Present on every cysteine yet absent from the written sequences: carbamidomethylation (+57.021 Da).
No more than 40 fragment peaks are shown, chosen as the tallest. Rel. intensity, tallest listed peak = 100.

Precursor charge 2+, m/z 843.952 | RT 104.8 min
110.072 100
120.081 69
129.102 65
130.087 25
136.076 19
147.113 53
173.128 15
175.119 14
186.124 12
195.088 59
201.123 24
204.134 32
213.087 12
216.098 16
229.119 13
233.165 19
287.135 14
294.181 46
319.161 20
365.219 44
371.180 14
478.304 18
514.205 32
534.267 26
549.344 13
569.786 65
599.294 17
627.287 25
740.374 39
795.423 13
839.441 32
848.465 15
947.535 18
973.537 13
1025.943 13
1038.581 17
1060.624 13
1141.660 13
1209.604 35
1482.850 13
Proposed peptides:
  HGGFDLLVNNAAIAFK - 0.99
Formula: C78H119N21O21 | Theoretical neutral mass: 1685.8889 Da | Explained intensity: 76% | Bonds covered: 11 of 15 | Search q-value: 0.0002 | From protein: carbonyl reductase (NADPH) (GEV33_006520, A0A8J6HKG1) | Taxon: Tenebrio molitor | Residues the ladder does not order: H1-G2, G3-D5
Ion assignments: 147.113 (y1), 294.181 (y2), 365.219 (y3), 478.304 (y4), 549.344 (y5), 848.465 (y8), 947.535 (y9), 1060.624 (y10), 195.088 (b2), 514.205 (b5), 627.287 (b6), 740.374 (b7), 839.441 (b8), 534.267 (b10²⁺), 569.786 (b11²⁺), 1209.604 (b12), 129.102 (y1-H2O), 130.087 (y1-NH3), 599.294 (a6), 201.123 (DL-CO internal), 229.119 (DL internal), 110.072 (Imm-H), 120.081 (Imm-F)

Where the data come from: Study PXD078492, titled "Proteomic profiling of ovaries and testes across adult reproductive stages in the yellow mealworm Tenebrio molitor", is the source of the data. Sample from Tenebrio molitor. Conditions of this sample: material: ovary; time: 1 days post-eclosion. enzyme=trypsin. Recorded with HCD fragmentation (instrument: Q Exactive HF).